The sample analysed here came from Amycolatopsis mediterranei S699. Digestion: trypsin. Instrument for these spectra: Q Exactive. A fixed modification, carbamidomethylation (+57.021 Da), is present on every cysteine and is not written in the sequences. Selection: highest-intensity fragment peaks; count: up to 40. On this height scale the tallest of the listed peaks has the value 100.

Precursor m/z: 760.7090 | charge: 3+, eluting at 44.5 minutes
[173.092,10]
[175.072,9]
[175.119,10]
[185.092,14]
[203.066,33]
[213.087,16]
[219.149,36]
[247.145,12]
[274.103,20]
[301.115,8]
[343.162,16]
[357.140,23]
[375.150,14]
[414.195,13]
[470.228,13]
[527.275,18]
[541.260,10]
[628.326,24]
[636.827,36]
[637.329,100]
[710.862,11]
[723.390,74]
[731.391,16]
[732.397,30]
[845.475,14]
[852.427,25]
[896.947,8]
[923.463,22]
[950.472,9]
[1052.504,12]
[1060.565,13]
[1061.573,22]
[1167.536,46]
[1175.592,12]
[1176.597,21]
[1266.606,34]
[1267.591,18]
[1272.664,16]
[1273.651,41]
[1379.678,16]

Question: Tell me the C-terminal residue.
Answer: R = arginine.

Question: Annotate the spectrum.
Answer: y1 = 175.119 | y4 = 527.275 | y6 = 723.390 | y7 = 852.427 | y8 = 923.463 | y9 = 1052.504 | y10 = 1167.536 | y11 = 1266.606 | y12 = 1379.678 | y16++ = 896.947 | b2 = 203.066 | b3 = 274.103 | b4 = 375.150 | b4-H2O = 357.140 | b5-H2O = 470.228 | b6-H2O = 541.260 | a2 = 175.072 | internal-AT = 173.092 | internal-AND = 301.115 | internal-NDL = 343.162 | internal-LAND = 414.195

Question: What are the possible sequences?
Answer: {"SDATLANDLLVDEAEPVNTHR": "almost certain, 99%"}